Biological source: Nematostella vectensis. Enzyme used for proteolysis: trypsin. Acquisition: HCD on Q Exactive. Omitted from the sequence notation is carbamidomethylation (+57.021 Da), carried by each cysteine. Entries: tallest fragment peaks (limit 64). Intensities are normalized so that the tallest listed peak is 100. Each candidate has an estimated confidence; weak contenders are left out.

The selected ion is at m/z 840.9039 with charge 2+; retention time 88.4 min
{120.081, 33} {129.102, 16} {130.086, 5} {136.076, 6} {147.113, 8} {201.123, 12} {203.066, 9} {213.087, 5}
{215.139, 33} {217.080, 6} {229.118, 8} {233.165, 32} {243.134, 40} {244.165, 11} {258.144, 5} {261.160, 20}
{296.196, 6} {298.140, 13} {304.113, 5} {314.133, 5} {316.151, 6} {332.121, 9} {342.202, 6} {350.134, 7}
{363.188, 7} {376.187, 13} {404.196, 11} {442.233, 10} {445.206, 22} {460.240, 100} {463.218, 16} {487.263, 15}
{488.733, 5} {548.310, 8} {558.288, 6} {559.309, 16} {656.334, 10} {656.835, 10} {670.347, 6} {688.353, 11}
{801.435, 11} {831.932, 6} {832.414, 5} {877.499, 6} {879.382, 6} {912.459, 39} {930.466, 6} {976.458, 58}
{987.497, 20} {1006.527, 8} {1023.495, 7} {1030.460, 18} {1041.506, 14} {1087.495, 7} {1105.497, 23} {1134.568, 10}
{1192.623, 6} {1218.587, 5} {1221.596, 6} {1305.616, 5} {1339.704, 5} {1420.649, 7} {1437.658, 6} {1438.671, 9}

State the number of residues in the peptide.
14 residues long.

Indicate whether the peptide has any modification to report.
Affirmative: oxidation on M10.

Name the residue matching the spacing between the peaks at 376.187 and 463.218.
The gap comes to 87.031. The residue that fits is serine (S), residue mass 87.032.

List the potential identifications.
{"LFDSIEPNTM[+15.9949]LCPK": "99%"}

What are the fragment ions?
120.08 = imm F; 129.10 = y1-H2O; 130.09 = y1-NH3; 147.11 = y1; 233.17 = a2; 244.17 = y2; 261.16 = b2; 298.14 = int. DSI-H2O; 316.15 = int. DSI; 332.12 = int. FDS-H2O; 350.13 = int. FDS; 376.19 = b3; 404.20 = y3; 445.21 = b4-H2O; 463.22 = b4; 488.73 = y8^2+; 558.29 = b5-H2O; 912.46 = y8-CH4SO; 976.46 = y8; 1041.51 = y9-CH4SO; 1087.50 = y9-H2O; 1105.50 = y9; 1218.59 = y10; 1305.62 = y11; 1420.65 = y12

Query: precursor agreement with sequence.
Expected m/z 840.9022; deviation +2.0 ppm.

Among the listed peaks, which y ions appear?
y1, y2, y3, y8, y9, y10, y11 and y12.

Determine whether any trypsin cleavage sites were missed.
There are none.

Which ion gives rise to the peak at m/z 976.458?
You are looking at y8 at m/z 976.458, which corresponds to the last 8 residues (PNTMLCPK), charge 1+.